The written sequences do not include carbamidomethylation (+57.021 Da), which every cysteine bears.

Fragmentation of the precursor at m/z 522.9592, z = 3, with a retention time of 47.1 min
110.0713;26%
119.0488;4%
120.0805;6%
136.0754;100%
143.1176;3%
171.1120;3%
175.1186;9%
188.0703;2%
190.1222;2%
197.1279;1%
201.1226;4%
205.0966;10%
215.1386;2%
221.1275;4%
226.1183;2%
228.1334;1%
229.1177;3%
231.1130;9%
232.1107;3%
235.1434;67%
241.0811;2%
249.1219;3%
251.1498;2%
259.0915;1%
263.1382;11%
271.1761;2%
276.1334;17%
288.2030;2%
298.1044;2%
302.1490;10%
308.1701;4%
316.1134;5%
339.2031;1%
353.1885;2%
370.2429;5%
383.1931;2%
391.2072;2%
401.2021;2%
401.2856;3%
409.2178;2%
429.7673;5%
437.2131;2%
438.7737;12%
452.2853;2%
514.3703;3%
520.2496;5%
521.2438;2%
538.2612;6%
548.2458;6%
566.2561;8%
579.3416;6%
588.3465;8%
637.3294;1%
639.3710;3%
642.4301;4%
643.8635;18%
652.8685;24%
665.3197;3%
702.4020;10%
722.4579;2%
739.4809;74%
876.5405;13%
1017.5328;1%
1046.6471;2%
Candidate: YVEEGLHPQIIIR
Confidence: near certain
Mods: none
Chemical formula: C72H115N19O20
Protein: T-complex protein 1 subunit eta (CCT7, Q99832)
Protein's organism: Homo sapiens
Measured neutral mass: 1565.856 Da
Peak identities:
110.0713;26% <H immonium>
119.0488;4% <?>
120.0805;6% <?>
136.0754;100% <Y immonium>
143.1176;3% <int(GL-CO)>
171.1120;3% <int(GL)>
175.1186;9% <y1>
188.0703;2% <?>
190.1222;2% <?>
197.1279;1% <?>
201.1226;4% <int(VE-CO)>
205.0966;10% <?>
215.1386;2% <?>
221.1275;4% <?>
226.1183;2% <int(PQ)>
228.1334;1% <?>
229.1177;3% <int(VE)>
231.1130;9% <?>
232.1107;3% <?>
235.1434;67% <a2>
241.0811;2% <int(EE-H2O)>
249.1219;3% <?>
251.1498;2% <int(LH)>
259.0915;1% <int(EE)>
263.1382;11% <b2>
271.1761;2% <y2-NH3>
276.1334;17% <?>
288.2030;2% <y2>
298.1044;2% <int(EEG-H2O)>
302.1490;10% <?>
308.1701;4% <int(GLH)>
316.1134;5% <int(EEG)>
339.2031;1% <int(PQI)>
353.1885;2% <?>
370.2429;5% <y6++>
383.1931;2% <?>
391.2072;2% <?>
401.2021;2% <?>
401.2856;3% <y3>
409.2178;2% <?>
429.7673;5% <?>
437.2131;2% <int(EGLH)>
438.7737;12% <y7++>
452.2853;2% <int(PQII)>
514.3703;3% <y4>
520.2496;5% <?>
521.2438;2% <?>
538.2612;6% <?>
548.2458;6% <?>
566.2561;8% <?>
579.3416;6% <y10-H2O++>
588.3465;8% <y10++>
637.3294;1% <?>
639.3710;3% <?>
642.4301;4% <y5>
643.8635;18% <y11-H2O++>
652.8685;24% <y11++>
665.3197;3% <?>
702.4020;10% <y12++>
722.4579;2% <y6-NH3>
739.4809;74% <y6>
876.5405;13% <y7>
1017.5328;1% <?>
1046.6471;2% <y9>

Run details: In terms of species, the sample is from Homo sapiens. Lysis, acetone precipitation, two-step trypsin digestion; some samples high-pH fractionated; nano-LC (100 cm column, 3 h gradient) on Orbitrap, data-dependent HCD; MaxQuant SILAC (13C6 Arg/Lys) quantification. Sample conditions: strain: HCA2-hTert; material: primary fibroblasts; genotype: ATG5 knockout; treatment: heavy SILAC labeling (13C6 Arg, 13C6 Lys); time: 4 days of labeling; medium: SILAC MEM with 15% dialyzed FBS; setting: confluent quiescent culture; fraction: 4. Fragmented using HCD.